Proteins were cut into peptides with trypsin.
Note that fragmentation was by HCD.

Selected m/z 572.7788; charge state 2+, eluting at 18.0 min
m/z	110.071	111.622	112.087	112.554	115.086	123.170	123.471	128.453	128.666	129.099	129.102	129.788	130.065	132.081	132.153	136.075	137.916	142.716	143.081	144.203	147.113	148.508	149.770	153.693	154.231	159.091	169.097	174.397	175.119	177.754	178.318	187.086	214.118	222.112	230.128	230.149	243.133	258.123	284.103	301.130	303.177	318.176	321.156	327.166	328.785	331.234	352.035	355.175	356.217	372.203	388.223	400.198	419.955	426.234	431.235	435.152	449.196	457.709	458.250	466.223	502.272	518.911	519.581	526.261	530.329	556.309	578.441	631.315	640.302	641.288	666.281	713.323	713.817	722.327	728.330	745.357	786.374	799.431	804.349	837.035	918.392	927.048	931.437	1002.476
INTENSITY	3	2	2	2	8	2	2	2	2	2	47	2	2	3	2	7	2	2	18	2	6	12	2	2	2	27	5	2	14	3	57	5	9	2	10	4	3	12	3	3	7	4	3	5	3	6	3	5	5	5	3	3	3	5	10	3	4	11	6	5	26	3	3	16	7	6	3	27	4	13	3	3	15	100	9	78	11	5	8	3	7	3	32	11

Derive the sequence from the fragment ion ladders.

The neutral mass is 1143.543 Da for the 2+ precursor at m/z 572.7788.

Here is the y series, read from the C-terminus and starting from water plus a proton (19.018):
y1 175.119: +156.101 = R
y2 303.177: +128.058 = Q
y3 431.235: +128.058 = Q
y4 502.272: +71.037 = A
y5 631.315: +129.043 = E
y6 745.357: +114.042 = N
y7 931.437: +186.080 = W
y8 1002.476: +71.039 = A
End of the y ladder to MH+: 142.07 = maybe A + A

Start at 1.007 (a proton) and follow the b series from the N-terminus:
b2 143.081: +142.074 = maybe A + A
b3 214.118: +71.037 = A
b4 400.198: +186.080 = W

Reading, N- to C-terminus: [142.074 Da]AWNEAQQR (unresolved stretches are given as masses).

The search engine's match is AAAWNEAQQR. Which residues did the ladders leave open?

142.074 = AA (calculated 142.074)
Peptide mass: 1143.542 Da (calculated).

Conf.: 0.99
Annotated peaks:
y1: 175.12
y2: 303.18
y3: 431.24
y4: 502.27
y5: 631.32
y6: 745.36
y7: 931.44
y7^2: 466.22
y8: 1002.48
b2: 143.08
b3: 214.12
b4: 400.20
y6-NH3: 728.33
y7-NH3^2: 457.71
a2: 115.09
a4: 372.20
imm R-NH3: 112.09
imm W: 159.09